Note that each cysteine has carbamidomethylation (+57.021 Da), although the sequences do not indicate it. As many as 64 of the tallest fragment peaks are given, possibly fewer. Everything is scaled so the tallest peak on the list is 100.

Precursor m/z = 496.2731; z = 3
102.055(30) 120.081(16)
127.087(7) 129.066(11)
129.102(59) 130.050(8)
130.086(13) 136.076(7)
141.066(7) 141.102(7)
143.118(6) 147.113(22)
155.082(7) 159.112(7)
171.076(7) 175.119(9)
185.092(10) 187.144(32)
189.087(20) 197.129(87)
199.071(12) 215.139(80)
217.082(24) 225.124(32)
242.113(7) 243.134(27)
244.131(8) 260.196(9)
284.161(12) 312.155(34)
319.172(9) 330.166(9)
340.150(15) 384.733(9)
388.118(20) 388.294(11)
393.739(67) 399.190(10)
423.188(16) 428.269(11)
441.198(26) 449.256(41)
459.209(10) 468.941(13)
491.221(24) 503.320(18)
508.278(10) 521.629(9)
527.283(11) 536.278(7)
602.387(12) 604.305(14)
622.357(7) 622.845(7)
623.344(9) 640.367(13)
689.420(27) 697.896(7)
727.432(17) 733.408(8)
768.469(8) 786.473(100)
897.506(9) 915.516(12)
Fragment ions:
| m/z | ion |
|---|---|
| 102.06 | a1 |
| 129.10 | y1-H2O |
| 130.09 | y1-NH3 |
| 147.11 | y1 |
| 185.09 | PS internal |
| 189.09 | DT-CO internal |
| 199.07 | DT-H2O internal |
| 215.14 | a2 |
| 217.08 | DT internal |
| 225.12 | b2-H2O |
| 243.13 | b2 |
| 244.13 | DK internal |
| 260.20 | y2 |
| 284.16 | PSV internal |
| 330.17 | a3 |
| 340.15 | b3-H2O |
| 384.73 | y7-H2O++ |
| 388.29 | y3 |
| 393.74 | y7++ |
| 399.19 | PSVD internal |
| 441.20 | b4-H2O |
| 449.26 | y8-H2O++ |
| 459.21 | b4 |
| 503.32 | y4 |
| 527.28 | PSVDK internal |
| 602.39 | y5 |
| 622.85 | y11++ |
| 623.34 | y11++ 13C |
| 640.37 | PSVDKL internal |
| 689.42 | y6 |
| 768.47 | y7-H2O |
| 786.47 | y7 |
| 897.51 | y8-H2O |
| 915.52 | y8 |
Ranked matches:
  ELDTLEPSVDKLK (99%)
Modified residues: none
Molecular formula: C65H111N15O24
Theoretical neutral mass: 1485.7926 Da
Mass error: +3.2 ppm
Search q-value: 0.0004
Protein: PspA/IM30 family protein (C7S16_1101, A0AAW9D4S7)
Residues: 107-119
Protein's organism: Burkholderia thailandensis
Stretches of unproven order: E1-L2, D3-T4

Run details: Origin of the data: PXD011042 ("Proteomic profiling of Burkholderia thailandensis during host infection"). Species in the dataset: Homo sapiens and Burkholderia thailandensis. Sample conditions: extract: total lysate (input); fraction: gel band 10. Proteins were subjected to digestion with trypsin. Acquisition was done on Q Exactive.